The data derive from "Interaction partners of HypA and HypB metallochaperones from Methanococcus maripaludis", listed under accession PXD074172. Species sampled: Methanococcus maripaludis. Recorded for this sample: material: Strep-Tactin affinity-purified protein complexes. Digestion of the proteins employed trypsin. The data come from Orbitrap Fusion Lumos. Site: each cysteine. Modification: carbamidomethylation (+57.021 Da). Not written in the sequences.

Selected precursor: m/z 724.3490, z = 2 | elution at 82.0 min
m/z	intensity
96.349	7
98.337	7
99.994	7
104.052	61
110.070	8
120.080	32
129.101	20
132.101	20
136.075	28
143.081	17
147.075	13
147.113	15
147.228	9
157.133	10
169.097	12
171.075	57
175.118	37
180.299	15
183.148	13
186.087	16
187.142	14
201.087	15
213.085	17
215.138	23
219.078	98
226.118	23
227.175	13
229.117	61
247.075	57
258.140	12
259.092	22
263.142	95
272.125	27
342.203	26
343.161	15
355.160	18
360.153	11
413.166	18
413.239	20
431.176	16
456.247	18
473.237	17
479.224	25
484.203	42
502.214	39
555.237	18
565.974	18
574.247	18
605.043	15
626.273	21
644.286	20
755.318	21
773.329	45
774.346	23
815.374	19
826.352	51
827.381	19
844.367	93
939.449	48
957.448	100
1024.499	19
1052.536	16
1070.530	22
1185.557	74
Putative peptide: AATEEAAEALIDML (confidence 99%)
Molecular formula: C61H102N14O24S
Theoretical neutral mass: 1446.6912 Da
Intensity explained: 65%
Bond coverage: 9 of 13
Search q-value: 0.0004
Stretches of unproven order: T3-E5
Assigned peaks:
mz,ion
104.052,M immonium
132.101,y1
143.081,b2
201.087,internal EA
219.078,internal DM-CO
226.118,b3-H2O
227.175,internal LI
229.117,internal ID
247.075,internal DM
259.092,internal EE
263.142,y2
272.125,internal EAA
342.203,internal LID
343.161,internal AAEA
355.160,b4-H2O
360.153,y3-H2O
413.239,internal ALID
431.176,internal ATEE
473.237,y4-H2O
484.203,b5-H2O
502.214,b5
555.237,b6-H2O
626.273,b7-H2O
644.286,b7
755.318,b8-H2O
773.329,b8
826.352,b9-H2O
844.367,b9
957.448,b10
1070.530,b11
1185.557,b12